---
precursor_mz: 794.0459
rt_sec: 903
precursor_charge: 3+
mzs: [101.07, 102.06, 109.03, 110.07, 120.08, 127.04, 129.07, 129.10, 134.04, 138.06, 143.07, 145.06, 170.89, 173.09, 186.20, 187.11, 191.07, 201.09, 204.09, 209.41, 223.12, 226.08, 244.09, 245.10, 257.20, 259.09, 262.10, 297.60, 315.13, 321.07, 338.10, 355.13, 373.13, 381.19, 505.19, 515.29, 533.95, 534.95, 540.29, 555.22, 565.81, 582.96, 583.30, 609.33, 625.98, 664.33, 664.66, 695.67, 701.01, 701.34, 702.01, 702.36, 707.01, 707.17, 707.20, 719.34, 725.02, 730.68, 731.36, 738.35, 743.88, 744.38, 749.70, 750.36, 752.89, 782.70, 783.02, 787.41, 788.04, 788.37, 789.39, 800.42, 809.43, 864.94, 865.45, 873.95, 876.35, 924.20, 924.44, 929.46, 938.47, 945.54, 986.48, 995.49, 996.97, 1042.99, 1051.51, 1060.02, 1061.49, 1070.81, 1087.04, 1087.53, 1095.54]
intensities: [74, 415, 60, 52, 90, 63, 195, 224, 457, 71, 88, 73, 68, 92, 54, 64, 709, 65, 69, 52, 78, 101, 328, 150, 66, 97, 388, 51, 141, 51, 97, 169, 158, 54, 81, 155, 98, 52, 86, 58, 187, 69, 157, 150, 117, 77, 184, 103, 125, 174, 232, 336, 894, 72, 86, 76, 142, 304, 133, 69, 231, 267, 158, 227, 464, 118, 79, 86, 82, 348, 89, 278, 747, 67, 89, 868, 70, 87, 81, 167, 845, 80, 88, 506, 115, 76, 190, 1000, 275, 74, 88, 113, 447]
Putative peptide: KKASKTAENATSGETLEENEAGD (near certain, 99%)
Molecular formula: C95H158N28O43
Monoisotopic mass: 2379.1038 Da
Bond coverage: 13 of 22
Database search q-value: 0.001
Neutral mass: 2379.116 Da
Stretches of unproven order: A3-A10, G13-E14
Interpreted peaks:
  134.04 y1
  191.07 y2
  262.10 y3
  505.19 y5
  876.35 y8
  257.20 b2
  129.10 b2(2+)
  515.29 b10(2+)
  565.81 b11(2+)
  609.33 b12(2+)
  702.36 b14(2+)
  752.89 b15(2+)
  809.43 b16(2+)
  873.95 b17(2+)
  938.47 b18(2+)
  995.49 b19(2+)
  1060.02 b20(2+)
  1095.54 b21(2+)
  244.09 y3-H2O
  373.13 y4-H2O
  743.88 b15-H2O(2+)
  744.38 b15-NH3(2+)
  800.42 b16-H2O(2+)
  864.94 b17-H2O(2+)
  929.46 b18-H2O(2+)
  986.48 b19-H2O(2+)
  1051.51 b20-NH3(2+)
  788.04 precursor-H2O(3+)
  788.37 precursor-NH3(3+)
  101.07 internal-AG-CO
  129.07 internal-AG
  145.06 internal-SG
  173.09 internal-TA
  201.09 internal-AE
  259.09 internal-EE
  315.13 internal-AEN
  102.06 imm(E)

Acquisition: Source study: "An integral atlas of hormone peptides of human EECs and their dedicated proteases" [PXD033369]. Sample origin: Homo sapiens. Experimental condition: genotype: CPE knockout. Data were acquired on peptides that had not been treated with a protease. Instrument: Orbitrap Exploris 480.